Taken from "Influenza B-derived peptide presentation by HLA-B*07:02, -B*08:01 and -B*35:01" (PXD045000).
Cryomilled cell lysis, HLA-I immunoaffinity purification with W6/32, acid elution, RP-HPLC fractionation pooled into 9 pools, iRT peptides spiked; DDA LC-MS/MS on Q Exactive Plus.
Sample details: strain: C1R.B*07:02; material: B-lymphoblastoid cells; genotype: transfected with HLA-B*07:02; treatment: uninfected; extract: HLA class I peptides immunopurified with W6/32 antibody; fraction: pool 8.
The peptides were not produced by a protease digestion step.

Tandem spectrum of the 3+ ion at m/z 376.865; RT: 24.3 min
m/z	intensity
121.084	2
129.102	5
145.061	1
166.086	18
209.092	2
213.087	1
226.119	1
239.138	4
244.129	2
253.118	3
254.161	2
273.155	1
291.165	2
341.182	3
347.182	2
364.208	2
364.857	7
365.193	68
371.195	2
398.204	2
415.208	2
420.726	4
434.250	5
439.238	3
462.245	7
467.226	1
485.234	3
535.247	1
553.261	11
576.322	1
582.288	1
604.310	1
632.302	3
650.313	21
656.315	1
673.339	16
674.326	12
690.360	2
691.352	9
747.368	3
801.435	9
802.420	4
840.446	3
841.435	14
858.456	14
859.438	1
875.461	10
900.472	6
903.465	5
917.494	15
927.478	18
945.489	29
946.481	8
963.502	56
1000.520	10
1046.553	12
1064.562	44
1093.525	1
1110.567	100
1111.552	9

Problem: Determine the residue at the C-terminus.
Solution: Phenylalanine, written F.

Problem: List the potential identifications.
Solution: QPRPPDKGSF - secure, 99%

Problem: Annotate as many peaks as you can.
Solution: int GS at 145.061 | y1 at 166.086 | b2-NH3 at 209.092 | int PD at 213.087 | b2 at 226.119 | int DK at 244.129 | y2 at 253.118 | int PR at 254.161 | int KGS at 273.155 | int PDK at 341.182 | b3-H2O at 364.208 | b3-NH3 at 365.193 | int PDKG at 398.204 | b4-NH3 at 462.245 | int PDKGS at 485.234 | y5-H2O at 535.247 | y5 at 553.261 | b5 at 576.322 | int PPDKGS at 582.288 | y6-H2O at 632.302 | y6 at 650.313 | b6-H2O at 673.339 | b6-NH3 at 674.326 | b6 at 691.352 | y7 at 747.368 | b7-H2O at 801.435 | b7-NH3 at 802.420 | b8-H2O at 858.456 | b8-NH3 at 859.438 | y8 at 903.465 | b9-H2O at 945.489 | b9-NH3 at 946.481 | b9 at 963.502 | y9 at 1000.520

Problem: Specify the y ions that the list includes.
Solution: y1, y2, y5, y6, y7, y8 and y9.

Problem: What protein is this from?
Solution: Cytochrome c oxidase assembly protein COX19 (COX19, Q49B96), residues 13 to 22.